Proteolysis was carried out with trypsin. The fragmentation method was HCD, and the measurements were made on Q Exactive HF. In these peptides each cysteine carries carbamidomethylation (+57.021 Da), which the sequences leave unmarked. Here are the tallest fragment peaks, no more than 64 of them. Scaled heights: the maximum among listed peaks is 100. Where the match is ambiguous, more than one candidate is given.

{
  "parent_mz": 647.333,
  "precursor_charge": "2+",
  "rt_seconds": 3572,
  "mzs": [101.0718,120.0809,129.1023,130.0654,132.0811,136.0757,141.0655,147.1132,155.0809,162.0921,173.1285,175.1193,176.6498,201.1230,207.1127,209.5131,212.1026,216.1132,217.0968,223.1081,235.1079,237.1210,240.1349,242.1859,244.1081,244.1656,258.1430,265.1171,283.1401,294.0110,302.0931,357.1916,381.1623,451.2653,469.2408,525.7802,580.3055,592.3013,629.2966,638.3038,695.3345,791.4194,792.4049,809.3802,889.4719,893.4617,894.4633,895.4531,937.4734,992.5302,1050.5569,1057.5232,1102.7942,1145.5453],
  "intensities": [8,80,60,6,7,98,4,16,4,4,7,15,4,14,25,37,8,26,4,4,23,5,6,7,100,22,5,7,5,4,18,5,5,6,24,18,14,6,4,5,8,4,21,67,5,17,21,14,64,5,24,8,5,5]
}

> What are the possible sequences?
1. GWIKNDEYLR, 99%

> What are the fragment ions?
{"136.0757": "immonium Y", "175.1193": "y1", "216.1132": "a2", "242.1859": "internal IK", "244.1081": "b2", "357.1916": "b3", "451.2653": "y3", "469.2408": "y7 2+", "525.7802": "y8 2+", "580.3055": "y4", "695.3345": "y5", "809.3802": "y6", "937.4734": "y7", "1050.5569": "y8"}

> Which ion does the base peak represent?
The ion b2 accounts for m/z 244.1081: the first 2 residues (GW), charge 1+.

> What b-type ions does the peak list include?
b2 and b3.

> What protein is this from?
FAD-dependent oxidoreductase (BSQ49_09185, A0A3S6QVU3, Liquorilactobacillus hordei), residues 276 to 285.